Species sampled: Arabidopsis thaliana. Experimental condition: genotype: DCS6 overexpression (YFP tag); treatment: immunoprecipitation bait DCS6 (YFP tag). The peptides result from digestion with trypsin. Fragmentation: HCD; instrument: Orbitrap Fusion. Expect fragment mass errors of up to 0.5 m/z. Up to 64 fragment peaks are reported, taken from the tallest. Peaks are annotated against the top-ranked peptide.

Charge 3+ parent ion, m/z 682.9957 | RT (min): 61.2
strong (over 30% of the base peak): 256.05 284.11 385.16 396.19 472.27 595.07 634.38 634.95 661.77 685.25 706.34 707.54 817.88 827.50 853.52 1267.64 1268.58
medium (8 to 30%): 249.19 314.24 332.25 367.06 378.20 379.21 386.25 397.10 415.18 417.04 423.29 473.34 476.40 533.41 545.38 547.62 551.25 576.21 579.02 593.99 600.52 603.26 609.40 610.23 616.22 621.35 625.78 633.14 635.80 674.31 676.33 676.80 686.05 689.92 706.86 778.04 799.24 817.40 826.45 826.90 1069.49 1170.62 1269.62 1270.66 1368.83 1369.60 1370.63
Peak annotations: {"472.27": "y4+", "609.40": "y5+", "706.34": "y6+", "853.52": "y7+", "1069.49": "y9+", "1170.62": "y10+", "1267.64": "y11+", "634.38": "y11++", "423.29": "y11+++", "1368.83": "y12+", "685.25": "y12++", "778.04": "y13++", "826.45": "y14++", "600.52": "y15+++", "249.19": "b2+", "396.19": "b3+", "533.41": "b9++", "817.40": "y14-H2O++", "378.20": "b3-H2O+", "397.10": "b3+ iso1", "473.34": "y4+ iso1", "1268.58": "y11+ iso1"}
First choice: FTM(ox)PWTPTSEFPHPLSR (99%)
Mods: oxidation on M3
Molecular formula: C95H135N23O26S
Calculated mass: 2045.9669 Da
Intensity explained: 45%
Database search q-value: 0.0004
Measured neutral mass: 2045.965 Da
Residues the ladder does not order: F1-T2, P14-R17